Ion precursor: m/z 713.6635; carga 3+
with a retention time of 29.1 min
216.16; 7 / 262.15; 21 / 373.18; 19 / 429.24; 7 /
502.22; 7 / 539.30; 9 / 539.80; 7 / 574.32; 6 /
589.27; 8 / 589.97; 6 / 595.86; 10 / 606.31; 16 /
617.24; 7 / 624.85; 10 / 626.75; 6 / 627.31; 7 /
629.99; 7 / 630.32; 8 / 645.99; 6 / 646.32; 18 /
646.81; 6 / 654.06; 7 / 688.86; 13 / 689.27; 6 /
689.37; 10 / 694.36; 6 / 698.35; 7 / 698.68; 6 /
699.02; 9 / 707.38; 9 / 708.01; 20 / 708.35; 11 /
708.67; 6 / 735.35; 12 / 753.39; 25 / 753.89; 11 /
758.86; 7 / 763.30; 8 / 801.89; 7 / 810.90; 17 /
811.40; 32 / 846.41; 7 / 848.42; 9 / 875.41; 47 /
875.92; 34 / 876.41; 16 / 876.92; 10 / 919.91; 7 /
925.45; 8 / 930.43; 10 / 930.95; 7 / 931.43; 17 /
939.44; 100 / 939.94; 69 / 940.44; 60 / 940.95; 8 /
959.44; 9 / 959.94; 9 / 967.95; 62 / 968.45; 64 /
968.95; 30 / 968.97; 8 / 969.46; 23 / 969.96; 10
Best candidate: SFKAGDELTKLGEEDEQGW
ID confidence: high
Alternatives: none
Theoretical neutral mass: 2137.9804 Da | Precursor error: -5.5 ppm | Observed mass: 2137.969 Da
Peaks accounted for:
216.16; 7 (?) / 262.15; 21 (y2) / 373.18; 19 (y3-NH3) / 429.24; 7 (?) /
502.22; 7 (y4-NH3) / 539.30; 9 (b10 2+) / 539.80; 7 (?) / 574.32; 6 (?) /
589.27; 8 (b6-NH3) / 589.97; 6 (?) / 595.86; 10 (y10 2+ or b11 2+) / 606.31; 16 (b6) /
617.24; 7 (y5-NH3) / 624.85; 10 (?) / 626.75; 6 (?) / 627.31; 7 (?) /
629.99; 7 (?) / 630.32; 8 (?) / 645.99; 6 (?) / 646.32; 18 (y11 2+) /
646.81; 6 (?) / 654.06; 7 (?) / 688.86; 13 (b13 2+) / 689.27; 6 (?) /
689.37; 10 (?) / 694.36; 6 (?) / 698.35; 7 (?) / 698.68; 6 (?) /
699.02; 9 (?) / 707.38; 9 (a7) / 708.01; 20 (precursor-H2O 3+) / 708.35; 11 (?) /
708.67; 6 (?) / 735.35; 12 (b7) / 753.39; 25 (b14 2+) / 753.89; 11 (?) /
758.86; 7 (?) / 763.30; 8 (y6) / 801.89; 7 (?) / 810.90; 17 (b15 2+) /
811.40; 32 (?) / 846.41; 7 (?) / 848.42; 9 (b8) / 875.41; 47 (b16 2+) /
875.92; 34 (?) / 876.41; 16 (?) / 876.92; 10 (?) / 919.91; 7 (?) /
925.45; 8 (?) / 930.43; 10 (b17-H2O 2+) / 930.95; 7 (?) / 931.43; 17 (y8-H2O or b9-H2O) /
939.44; 100 (b17 2+) / 939.94; 69 (?) / 940.44; 60 (?) / 940.95; 8 (?) /
959.44; 9 (?) / 959.94; 9 (?) / 967.95; 62 (?) / 968.45; 64 (b18 2+) /
968.95; 30 (?) / 968.97; 8 (?) / 969.46; 23 (?) / 969.96; 10 (?)

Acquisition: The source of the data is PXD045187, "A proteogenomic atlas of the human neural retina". organism=Homo sapiens. Sample conditions: material: neural retina; clinical group: healthy (no visual impairment). The protease here was chymotrypsin. MS used: timsTOF Pro 2. Fragment tolerance: 0.5 m/z.